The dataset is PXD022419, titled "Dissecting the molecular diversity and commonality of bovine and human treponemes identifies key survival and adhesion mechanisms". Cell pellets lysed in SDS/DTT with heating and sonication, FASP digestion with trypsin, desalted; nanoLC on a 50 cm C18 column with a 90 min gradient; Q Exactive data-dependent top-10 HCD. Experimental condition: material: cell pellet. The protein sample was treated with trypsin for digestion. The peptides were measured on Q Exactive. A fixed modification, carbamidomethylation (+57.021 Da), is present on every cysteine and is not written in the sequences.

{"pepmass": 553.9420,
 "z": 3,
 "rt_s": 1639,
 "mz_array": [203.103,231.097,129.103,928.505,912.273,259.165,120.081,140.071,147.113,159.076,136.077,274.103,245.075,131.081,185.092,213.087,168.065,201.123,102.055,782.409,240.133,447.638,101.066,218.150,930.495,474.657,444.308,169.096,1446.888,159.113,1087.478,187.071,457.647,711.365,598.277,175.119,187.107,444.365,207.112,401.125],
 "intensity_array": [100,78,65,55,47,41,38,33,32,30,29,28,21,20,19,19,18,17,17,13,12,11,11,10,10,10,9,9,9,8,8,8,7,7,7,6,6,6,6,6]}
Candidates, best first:
  TEVSADEPDEQKLAK (0.90)
Mods: none; Bonds covered: 4 of 14; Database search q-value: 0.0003
Matched peaks: 203.103 a2, 231.097 b2, 129.103 y1-H2O, 928.505 y8, 147.113 y1, 274.103 internal SAD, 213.087 b2-H2O, 201.123 y2-NH3, 102.055 imm(E), 101.066 y2-NH3^2+, 218.150 y2, 711.365 internal PDEQKL